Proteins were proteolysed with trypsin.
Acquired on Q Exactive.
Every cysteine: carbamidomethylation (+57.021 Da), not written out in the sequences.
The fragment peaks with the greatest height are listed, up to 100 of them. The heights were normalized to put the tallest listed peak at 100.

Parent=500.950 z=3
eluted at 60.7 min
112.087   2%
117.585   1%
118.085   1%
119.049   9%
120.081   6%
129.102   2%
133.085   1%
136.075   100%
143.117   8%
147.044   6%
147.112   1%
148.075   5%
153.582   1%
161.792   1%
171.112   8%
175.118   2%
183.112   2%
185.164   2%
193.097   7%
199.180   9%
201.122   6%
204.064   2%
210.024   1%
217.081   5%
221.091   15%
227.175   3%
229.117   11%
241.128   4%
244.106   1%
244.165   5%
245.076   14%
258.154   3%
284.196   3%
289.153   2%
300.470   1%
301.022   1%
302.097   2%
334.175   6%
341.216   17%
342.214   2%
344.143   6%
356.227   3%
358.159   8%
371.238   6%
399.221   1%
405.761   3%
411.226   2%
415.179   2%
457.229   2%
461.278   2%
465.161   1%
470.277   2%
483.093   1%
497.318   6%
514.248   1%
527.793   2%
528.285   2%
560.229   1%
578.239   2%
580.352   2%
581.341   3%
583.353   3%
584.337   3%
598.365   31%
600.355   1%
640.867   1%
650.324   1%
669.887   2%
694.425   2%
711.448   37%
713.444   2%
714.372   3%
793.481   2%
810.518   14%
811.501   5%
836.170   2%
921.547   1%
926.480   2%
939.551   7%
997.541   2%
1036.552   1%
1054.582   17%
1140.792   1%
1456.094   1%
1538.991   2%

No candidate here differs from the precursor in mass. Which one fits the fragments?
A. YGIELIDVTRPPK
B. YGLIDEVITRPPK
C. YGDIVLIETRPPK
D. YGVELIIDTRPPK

B, that is, YGLIDEVITRPPK.

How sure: 0.99
Identified fragments: y1 +K 147.11 | y2 +P 244.17 | y3 +P 341.22 | y3^2 171.11 | y4 +R 497.32 | y5 +T 598.37 | y6 +I 711.45 | y6^2 356.23 | y7 +V 810.52 | y7^2 405.76 | y8 +E 939.55 | y8^2 470.28 | y9 +D 1054.58 | y9^2 527.79 | y10^2 +I 584.34 | b2 +YG 221.09 | b3 +L 334.18 | y1-H2O 129.10 | y5-H2O 580.35 | y5-NH3 581.34 | y6-NH3 694.43 | y7-NH3 793.48 | y8-H2O 921.55 | y8-H2O^2 461.28 | a2 193.10 | internal LI-CO 199.18 | internal ID-CO 201.12 | internal DE-CO 217.08 | internal LI 227.18 | internal ID 229.12 | internal DE 245.08 | internal TR 258.15 | internal GLI 284.20 | internal DEV 344.14 | internal IDE 358.16 | internal ITR 371.24 | internal GLID 399.22 | internal IDEV 457.23 | imm(R-NH3) 112.09 | imm(Y) 136.08